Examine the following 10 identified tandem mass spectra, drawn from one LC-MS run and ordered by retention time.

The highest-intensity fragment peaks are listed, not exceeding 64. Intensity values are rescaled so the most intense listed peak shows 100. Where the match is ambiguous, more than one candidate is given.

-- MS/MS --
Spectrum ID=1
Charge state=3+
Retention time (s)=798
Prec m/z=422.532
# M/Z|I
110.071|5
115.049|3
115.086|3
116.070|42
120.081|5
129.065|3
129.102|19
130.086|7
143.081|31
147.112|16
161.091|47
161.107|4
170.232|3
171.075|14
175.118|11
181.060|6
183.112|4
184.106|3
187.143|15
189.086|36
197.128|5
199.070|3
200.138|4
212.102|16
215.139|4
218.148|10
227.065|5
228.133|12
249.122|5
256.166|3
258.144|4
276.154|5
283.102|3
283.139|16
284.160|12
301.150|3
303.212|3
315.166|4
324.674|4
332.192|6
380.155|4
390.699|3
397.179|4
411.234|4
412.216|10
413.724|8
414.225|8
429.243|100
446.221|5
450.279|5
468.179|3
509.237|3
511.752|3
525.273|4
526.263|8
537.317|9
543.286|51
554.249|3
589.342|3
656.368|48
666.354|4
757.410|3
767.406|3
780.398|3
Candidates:
- QDGGQNESFKR 90%
Peaks accounted for: 120.081 is immonium F | 175.118 is y(1) | 227.065 is b(2)-NH3 | 283.102 is b(3)-H2O | 303.212 is y(2) | 324.674 is y(5)-H2O^2 | 390.699 is y(6)^2 | 446.221 is y(7)-NH3^2 | 450.279 is y(3) | 468.179 is b(5)-H2O | 511.752 is y(9)^2 | 537.317 is y(4) | 666.354 is y(5) | 780.398 is y(6)

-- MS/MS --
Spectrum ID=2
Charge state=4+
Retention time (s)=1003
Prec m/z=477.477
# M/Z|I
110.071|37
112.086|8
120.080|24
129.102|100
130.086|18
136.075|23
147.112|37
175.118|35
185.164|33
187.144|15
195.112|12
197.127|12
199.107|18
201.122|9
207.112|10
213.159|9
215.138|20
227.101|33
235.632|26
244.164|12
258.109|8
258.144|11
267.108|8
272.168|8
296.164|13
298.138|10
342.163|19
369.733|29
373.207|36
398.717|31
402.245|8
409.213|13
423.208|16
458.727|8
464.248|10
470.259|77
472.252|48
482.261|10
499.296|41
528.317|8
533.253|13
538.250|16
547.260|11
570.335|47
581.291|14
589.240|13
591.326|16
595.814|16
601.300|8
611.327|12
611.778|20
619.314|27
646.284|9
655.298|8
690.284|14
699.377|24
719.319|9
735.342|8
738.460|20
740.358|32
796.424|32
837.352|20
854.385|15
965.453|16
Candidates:
- C[+71.0371]REETFKQESQPPEK 90%
Peaks accounted for: 112.086 is immonium R-NH3 | 120.080 is immonium F | 129.102 is y(1)-H2O | 130.086 is y(1)-NH3 | 147.112 is y(1) | 235.632 is y(4)^2 | 258.144 is y(2)-H2O | 373.207 is y(3) | 470.259 is y(4) | 538.250 is b(8)-H2O^2 | 547.260 is b(8)^2 | 581.291 is y(5)-NH3 | 589.240 is b(4) | 611.778 is b(9)^2 | 646.284 is b(10)-H2O^2 | 655.298 is b(10)^2 | 690.284 is b(5) | 719.319 is b(11)^2 | 837.352 is b(6) | 965.453 is b(7)

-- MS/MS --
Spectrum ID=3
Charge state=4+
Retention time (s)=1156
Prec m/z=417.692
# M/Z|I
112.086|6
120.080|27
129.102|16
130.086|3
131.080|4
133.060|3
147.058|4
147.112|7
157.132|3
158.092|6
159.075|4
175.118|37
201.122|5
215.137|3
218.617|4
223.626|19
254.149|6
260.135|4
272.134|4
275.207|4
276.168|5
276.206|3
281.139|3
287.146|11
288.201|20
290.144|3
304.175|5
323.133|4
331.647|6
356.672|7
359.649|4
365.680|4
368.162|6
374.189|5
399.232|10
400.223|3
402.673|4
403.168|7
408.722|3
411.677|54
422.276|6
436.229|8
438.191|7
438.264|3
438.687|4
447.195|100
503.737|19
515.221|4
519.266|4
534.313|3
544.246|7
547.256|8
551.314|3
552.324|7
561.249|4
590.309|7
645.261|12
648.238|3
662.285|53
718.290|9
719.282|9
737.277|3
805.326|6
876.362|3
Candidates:
- FRDQDLASC[+71.0371]DRDR 90%
Peaks accounted for: 112.086 is immonium R-NH3 | 120.080 is immonium F | 131.080 is internal AS-CO | 158.092 is y(1)-NH3 | 159.075 is internal AS | 175.118 is y(1) | 223.626 is y(3)^2 | 272.134 is y(2)-H2O | 281.139 is y(4)^2 | 287.146 is b(2)-NH3 | 290.144 is y(2) | 304.175 is b(2) | 323.133 is b(5)-NH3^2 | 331.647 is b(5)^2 | 359.649 is y(5)-NH3^2 | 368.162 is y(5)^2 | 402.673 is y(6)-H2O^2 | 403.168 is y(6)-NH3^2 | 411.677 is y(6)^2 | 438.191 is y(7)-H2O^2 | 438.687 is y(7)-NH3^2 | 447.195 is y(7)^2 | 503.737 is y(8)^2 | 515.221 is internal RDQD | 519.266 is a(4) | 544.246 is y(4)-NH3 | 547.256 is b(4) | 561.249 is y(9)^2 | 645.261 is b(5)-NH3 | 662.285 is b(5) | 718.290 is y(5)-NH3 | 805.326 is y(6)-NH3 | 876.362 is y(7)-NH3

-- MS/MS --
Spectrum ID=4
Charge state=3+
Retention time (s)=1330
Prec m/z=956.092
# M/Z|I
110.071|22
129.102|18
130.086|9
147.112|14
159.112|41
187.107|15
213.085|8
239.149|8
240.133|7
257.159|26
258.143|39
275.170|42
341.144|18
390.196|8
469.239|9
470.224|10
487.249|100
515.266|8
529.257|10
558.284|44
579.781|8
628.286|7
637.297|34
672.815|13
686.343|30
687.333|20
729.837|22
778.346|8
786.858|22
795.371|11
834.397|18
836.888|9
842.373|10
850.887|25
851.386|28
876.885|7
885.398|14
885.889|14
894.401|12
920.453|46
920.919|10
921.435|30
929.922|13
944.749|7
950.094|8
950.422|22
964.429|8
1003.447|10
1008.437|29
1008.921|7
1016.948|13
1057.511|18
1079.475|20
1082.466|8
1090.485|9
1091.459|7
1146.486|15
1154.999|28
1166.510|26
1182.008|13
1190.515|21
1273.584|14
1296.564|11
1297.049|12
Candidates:
- SVEDVRPHHTDANNQSAC[+71.0371]FEAPDQK 90%
Peaks accounted for: 110.071 is immonium H | 129.102 is y(1)-H2O | 130.086 is y(1)-NH3 | 147.112 is y(1) | 159.112 is a(2) | 187.107 is b(2) | 213.085 is internal PD | 257.159 is y(2)-H2O | 258.143 is y(2)-NH3 | 275.170 is y(2) | 341.144 is internal PDQ | 390.196 is y(3) | 469.239 is y(4)-H2O | 470.224 is y(4)-NH3 | 487.249 is y(4) | 529.257 is b(9)^2 | 558.284 is y(5) | 579.781 is b(10)^2 | 628.286 is b(11)-H2O^2 | 637.297 is b(11)^2 | 672.815 is b(12)^2 | 686.343 is b(6) | 687.333 is y(6) | 729.837 is b(13)^2 | 778.346 is b(14)-NH3^2 | 786.858 is b(14)^2 | 834.397 is y(7) | 842.373 is b(15)-NH3^2 | 850.887 is b(15)^2 | 851.386 is b(15)^2 13C | 885.398 is b(16)-H2O^2 | 885.889 is b(16)-NH3^2 | 894.401 is b(16)^2 | 920.453 is b(8) | 920.919 is b(17)-H2O^2 | 929.922 is b(17)^2 | 950.094 is p-H2O^3 | 950.422 is p-NH3^3 | 1008.437 is y(8) | 1016.948 is b(18)^2 | 1057.511 is b(9) | 1079.475 is y(9) | 1082.466 is y(19)-NH3^2 | 1090.485 is b(19)^2 | 1146.486 is b(20)-NH3^2 | 1154.999 is b(20)^2 | 1166.510 is y(10) | 1182.008 is b(21)-NH3^2 | 1190.515 is b(21)^2 | 1273.584 is b(11) | 1296.564 is b(23)^2

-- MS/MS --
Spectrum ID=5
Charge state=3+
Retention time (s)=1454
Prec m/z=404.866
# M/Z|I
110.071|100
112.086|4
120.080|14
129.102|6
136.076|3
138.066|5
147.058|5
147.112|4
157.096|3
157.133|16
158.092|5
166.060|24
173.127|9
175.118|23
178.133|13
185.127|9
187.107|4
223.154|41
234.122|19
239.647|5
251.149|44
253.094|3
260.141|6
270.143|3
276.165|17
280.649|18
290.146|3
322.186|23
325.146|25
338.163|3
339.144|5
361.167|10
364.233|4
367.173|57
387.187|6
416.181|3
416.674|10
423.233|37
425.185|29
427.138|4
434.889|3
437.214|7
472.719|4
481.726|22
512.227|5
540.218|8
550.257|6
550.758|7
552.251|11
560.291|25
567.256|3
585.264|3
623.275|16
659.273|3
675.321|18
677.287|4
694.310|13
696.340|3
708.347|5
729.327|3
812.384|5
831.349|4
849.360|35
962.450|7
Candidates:
- LHIC[+71.0371]DHFTR 90%
Peaks accounted for: 110.071 is immonium H | 112.086 is immonium R-NH3 | 120.080 is immonium F | 158.092 is y(1)-NH3 | 175.118 is y(1) | 223.154 is a(2) | 251.149 is b(2) | 253.094 is internal DH | 276.165 is y(2) | 280.649 is y(4)^2 | 338.163 is y(5)^2 | 364.233 is b(3) | 367.173 is y(8)^3 | 416.181 is y(6)-H2O^2 | 416.674 is y(6)-NH3^2 | 423.233 is y(3) | 425.185 is y(6)^2 | 427.138 is internal C[+71.0371]DH | 472.719 is y(7)-H2O^2 | 481.726 is y(7)^2 | 540.218 is internal HIC[+71.0371]D | 550.257 is y(8)^2 | 550.758 is y(8)^2 13C | 560.291 is y(4) | 675.321 is y(5) | 831.349 is y(6)-H2O | 849.360 is y(6) | 962.450 is y(7)

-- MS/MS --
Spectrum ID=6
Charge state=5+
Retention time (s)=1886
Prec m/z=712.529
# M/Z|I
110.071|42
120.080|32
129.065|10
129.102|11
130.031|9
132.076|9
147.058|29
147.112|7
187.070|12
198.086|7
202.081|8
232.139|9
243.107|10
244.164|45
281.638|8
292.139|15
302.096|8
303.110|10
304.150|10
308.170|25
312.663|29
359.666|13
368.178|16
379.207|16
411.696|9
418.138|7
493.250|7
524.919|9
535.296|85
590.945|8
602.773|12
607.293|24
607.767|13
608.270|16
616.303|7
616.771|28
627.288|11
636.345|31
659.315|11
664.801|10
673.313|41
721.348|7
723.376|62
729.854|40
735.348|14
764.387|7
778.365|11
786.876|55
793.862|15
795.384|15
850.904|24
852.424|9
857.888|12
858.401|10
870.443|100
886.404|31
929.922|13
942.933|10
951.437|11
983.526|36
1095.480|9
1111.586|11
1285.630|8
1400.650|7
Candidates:
- LGHAGGNQSDASHLLNQSGGAGEDC[+71.0371]QIFSTPGHPK 90%
Peaks accounted for: 110.071 is immonium H | 120.080 is immonium F | 129.065 is internal AG | 129.102 is y(1)-H2O | 147.112 is y(1) | 187.070 is internal DA | 202.081 is internal SGG | 243.107 is internal NQ | 244.164 is y(2) | 292.139 is internal PGH | 302.096 is internal GED | 303.110 is internal C[+71.0371]Q | 304.150 is b(7)^2 | 308.170 is b(3) | 359.666 is b(8)-NH3^2 | 368.178 is b(8)^2 | 379.207 is b(4) | 411.696 is b(9)^2 | 418.138 is internal DC[+71.0371]Q | 493.250 is b(6) | 524.919 is b(16)^3 | 535.296 is y(5) | 607.293 is b(7) | 607.767 is b(13)-H2O^2 | 608.270 is b(13)-H2O^2 13C | 616.771 is b(13)^2 | 636.345 is y(6) | 664.801 is b(14)-NH3^2 | 673.313 is b(14)^2 | 721.348 is b(15)-NH3^2 | 723.376 is y(7) | 729.854 is b(15)^2 | 735.348 is b(8) | 778.365 is b(16)-NH3^2 | 786.876 is b(16)^2 | 793.862 is y(14)^2 | 850.904 is b(17)^2 | 852.424 is y(8)-H2O | 857.888 is y(16)^2 | 870.443 is y(8) | 886.404 is y(17)^2 | 929.922 is y(18)^2 | 942.933 is b(20)-NH3^2 | 951.437 is b(20)^2 | 983.526 is y(9) | 1095.480 is b(12) | 1111.586 is y(10) | 1285.630 is y(11) | 1400.650 is y(12)

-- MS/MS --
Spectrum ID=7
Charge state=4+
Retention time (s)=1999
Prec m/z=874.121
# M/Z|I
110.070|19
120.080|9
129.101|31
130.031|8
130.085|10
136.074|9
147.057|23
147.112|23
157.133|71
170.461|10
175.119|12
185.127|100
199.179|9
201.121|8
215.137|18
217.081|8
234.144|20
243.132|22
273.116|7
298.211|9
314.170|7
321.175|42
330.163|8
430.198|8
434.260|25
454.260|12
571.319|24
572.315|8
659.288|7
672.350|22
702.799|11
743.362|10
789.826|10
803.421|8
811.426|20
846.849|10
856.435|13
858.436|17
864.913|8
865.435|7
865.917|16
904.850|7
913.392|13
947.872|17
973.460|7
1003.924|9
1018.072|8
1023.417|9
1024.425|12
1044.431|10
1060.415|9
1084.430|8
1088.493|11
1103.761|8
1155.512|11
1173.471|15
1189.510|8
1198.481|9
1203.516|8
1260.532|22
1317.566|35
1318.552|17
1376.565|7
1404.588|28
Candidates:
- IALESEGRPEEQMESDNC[+71.0371]SGGDDDWTHLSSK 90%
Peaks accounted for: 110.070 is immonium H | 129.101 is y(1)-H2O | 130.085 is y(1)-NH3 | 147.112 is y(1) | 157.133 is a(2) | 185.127 is b(2) | 201.121 is internal LS | 215.137 is internal LE-CO | 217.081 is internal ES | 234.144 is y(2) | 243.132 is internal LE | 298.211 is b(3) | 314.170 is internal ALE | 321.175 is y(3) | 330.163 is internal LES | 434.260 is y(4) | 571.319 is y(5) | 659.288 is y(12)^2 | 672.350 is y(6) | 702.799 is y(13)^2 | 789.826 is y(14)^2 | 846.849 is y(15)^2 | 856.435 is b(8) | 858.436 is y(7) | 947.872 is y(17)^2 | 973.460 is y(8) | 1088.493 is y(9) | 1103.761 is y(29)^3 | 1203.516 is y(10) | 1260.532 is y(11) | 1317.566 is y(12) | 1404.588 is y(13)

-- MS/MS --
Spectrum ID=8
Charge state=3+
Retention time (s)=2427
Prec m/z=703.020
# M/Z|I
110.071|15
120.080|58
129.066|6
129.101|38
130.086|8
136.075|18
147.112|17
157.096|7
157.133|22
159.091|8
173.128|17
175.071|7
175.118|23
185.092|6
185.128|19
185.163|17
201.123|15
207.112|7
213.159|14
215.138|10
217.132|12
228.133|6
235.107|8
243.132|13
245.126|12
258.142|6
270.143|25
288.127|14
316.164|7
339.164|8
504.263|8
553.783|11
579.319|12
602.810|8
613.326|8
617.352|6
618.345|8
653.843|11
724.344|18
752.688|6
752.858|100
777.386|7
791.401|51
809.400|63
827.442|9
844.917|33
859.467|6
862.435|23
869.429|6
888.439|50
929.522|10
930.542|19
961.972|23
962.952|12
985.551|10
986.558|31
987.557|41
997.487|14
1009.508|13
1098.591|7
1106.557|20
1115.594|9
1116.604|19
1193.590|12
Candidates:
- LAFSALGGGEC[+71.0371]GESLAELRR 90%
Peaks accounted for: 120.080 is immonium F | 157.133 is a(2) | 175.118 is y(1) | 185.128 is b(2) | 228.133 is internal LGG | 602.810 is y(10)^2 | 724.344 is y(13)^2 | 752.858 is y(14)^2 | 809.400 is y(15)^2 | 844.917 is y(16)^2 | 888.439 is y(17)^2 | 961.972 is y(18)^2 | 997.487 is y(19)^2

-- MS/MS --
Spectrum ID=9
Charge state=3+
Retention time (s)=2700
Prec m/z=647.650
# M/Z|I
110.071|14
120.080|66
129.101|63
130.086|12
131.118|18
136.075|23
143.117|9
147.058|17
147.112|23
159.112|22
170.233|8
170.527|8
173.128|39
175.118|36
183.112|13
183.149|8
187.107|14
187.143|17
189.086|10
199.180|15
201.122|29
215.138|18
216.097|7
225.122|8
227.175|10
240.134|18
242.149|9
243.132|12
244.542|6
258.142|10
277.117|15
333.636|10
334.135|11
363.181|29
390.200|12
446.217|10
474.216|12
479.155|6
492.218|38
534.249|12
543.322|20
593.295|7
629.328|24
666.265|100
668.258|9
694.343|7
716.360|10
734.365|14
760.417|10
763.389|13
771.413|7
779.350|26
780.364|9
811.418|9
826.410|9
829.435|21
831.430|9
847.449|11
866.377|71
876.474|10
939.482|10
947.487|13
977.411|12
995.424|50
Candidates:
- EKFEILSVESLC[+71.0371]EGMR 90%
Peaks accounted for: 120.080 is immonium F | 159.112 is internal SV-CO | 173.128 is internal LS-CO | 175.118 is y(1) | 183.112 is internal LS-H2O | 187.107 is internal SV | 199.180 is internal IL-CO | 201.122 is internal LS | 215.138 is internal EI-CO | 225.122 is internal EI-H2O | 227.175 is internal IL | 240.134 is b(2)-H2O | 243.132 is internal EI | 258.142 is b(2) | 277.117 is internal FE | 333.636 is y(5)^2 | 363.181 is y(3) | 390.200 is internal FEI | 492.218 is y(4) | 534.249 is b(4) | 629.328 is b(5)-H2O | 666.265 is y(5) | 716.360 is b(12)-H2O^2 | 760.417 is b(6) | 779.350 is y(6) | 829.435 is b(7)-H2O | 847.449 is b(7) | 866.377 is y(7) | 977.411 is y(8)-H2O | 995.424 is y(8)

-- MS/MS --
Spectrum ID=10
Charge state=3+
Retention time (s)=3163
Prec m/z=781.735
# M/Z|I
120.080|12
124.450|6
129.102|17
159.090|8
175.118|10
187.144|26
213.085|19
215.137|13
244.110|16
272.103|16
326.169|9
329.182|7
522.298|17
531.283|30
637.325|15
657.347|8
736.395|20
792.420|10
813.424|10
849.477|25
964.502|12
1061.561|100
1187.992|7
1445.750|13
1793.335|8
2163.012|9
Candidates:
- TINSAGLGPSPC[+71.0371]LPDLVDFVTR 90%
Peaks accounted for: 120.080 is immonium F | 175.118 is y(1) | 187.144 is a(2) | 213.085 is internal PD | 215.137 is b(2) | 244.110 is internal PC[+71.0371]-CO | 272.103 is internal PC[+71.0371] | 326.169 is internal LPD | 329.182 is b(3) | 522.298 is y(4) | 531.283 is y(9)^2 | 637.325 is y(5) | 657.347 is b(7) | 736.395 is y(6) | 849.477 is y(7) | 964.502 is y(8) | 1061.561 is y(9) | 1445.750 is y(12)

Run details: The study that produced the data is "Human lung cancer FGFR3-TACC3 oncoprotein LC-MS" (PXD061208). Organism of origin: Homo sapiens. Sample details: strain: A549; material: cell lysate immunoprecipitate; extract: anti-FLAG immunoprecipitation. enzyme=trypsin. Fragmentation was carried out by HCD, with Orbitrap Exploris 480 as the instrument.